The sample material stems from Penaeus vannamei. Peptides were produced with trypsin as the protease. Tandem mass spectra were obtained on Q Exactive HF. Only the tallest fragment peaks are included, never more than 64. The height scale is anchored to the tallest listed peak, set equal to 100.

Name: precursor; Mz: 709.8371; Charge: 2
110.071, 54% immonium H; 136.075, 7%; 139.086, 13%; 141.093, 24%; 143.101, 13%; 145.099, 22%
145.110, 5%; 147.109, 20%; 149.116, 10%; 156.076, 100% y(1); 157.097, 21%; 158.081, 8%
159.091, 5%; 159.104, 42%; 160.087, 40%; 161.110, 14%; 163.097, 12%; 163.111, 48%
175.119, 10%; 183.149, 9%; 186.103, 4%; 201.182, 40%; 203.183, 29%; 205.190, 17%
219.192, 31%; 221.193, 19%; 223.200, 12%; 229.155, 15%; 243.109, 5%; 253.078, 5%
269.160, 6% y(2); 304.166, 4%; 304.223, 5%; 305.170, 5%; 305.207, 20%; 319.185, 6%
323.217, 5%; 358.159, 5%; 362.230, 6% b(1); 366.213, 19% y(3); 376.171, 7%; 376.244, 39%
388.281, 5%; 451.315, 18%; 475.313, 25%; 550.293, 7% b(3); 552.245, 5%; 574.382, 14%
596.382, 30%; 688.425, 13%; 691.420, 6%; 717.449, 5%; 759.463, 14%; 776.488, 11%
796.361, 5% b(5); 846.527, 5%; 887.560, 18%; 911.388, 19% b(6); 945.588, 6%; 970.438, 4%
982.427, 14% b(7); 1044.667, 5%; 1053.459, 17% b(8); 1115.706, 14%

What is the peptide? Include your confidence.
  [iTRAQ8plex]-GGMMDDAAPIH, confident, 99%

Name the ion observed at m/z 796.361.
The peak at m/z 796.361 is b(5): the first 5 residues (GGMMD), charge 1+.

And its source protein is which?
Small ribosomal subunit protein uS10 (C7M84_008105, A0A3R7M5H8), residues 18 to 28.